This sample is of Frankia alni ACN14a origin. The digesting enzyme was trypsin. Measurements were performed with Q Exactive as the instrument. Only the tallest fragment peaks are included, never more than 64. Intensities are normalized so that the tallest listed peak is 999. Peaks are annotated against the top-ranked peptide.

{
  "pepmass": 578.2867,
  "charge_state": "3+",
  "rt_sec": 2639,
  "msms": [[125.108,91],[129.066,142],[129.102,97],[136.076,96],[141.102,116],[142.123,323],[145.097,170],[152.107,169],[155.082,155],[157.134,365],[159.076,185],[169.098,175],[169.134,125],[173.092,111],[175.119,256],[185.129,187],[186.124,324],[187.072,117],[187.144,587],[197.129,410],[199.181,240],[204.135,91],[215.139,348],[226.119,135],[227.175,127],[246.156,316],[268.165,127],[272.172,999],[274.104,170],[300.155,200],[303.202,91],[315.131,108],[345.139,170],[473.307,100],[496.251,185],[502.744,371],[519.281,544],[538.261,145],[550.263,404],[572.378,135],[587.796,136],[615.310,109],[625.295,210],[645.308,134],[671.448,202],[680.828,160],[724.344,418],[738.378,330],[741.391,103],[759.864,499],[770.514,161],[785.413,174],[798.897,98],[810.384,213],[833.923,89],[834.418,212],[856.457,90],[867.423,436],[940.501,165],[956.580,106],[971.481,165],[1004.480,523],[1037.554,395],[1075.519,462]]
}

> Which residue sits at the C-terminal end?
R, arginine.

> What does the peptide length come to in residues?
The peptide is 16 residues long.

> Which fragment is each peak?
imm Y 136.076
int TA-CO 145.097
int TA-H2O 155.082
int AS 159.076
int TA 173.092
y1 175.119
int AD 187.072
a2 187.144
b2-H2O 197.129
b2 215.139
b3-H2O 268.165
int SAD 274.104
int ASAD 345.139
y4 496.251
y8^2 502.744
y9^2 538.261
y10^2 587.796
y5 625.295
y11^2 645.308
y12^2 680.828
y13^2 724.344
y6 738.378
y14^2 759.864
y15^2 810.384
y7 867.423
y8 1004.480
y9 1075.519

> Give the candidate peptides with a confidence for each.
LTASADVAHEIEAYSR
Estimated confidence: 99%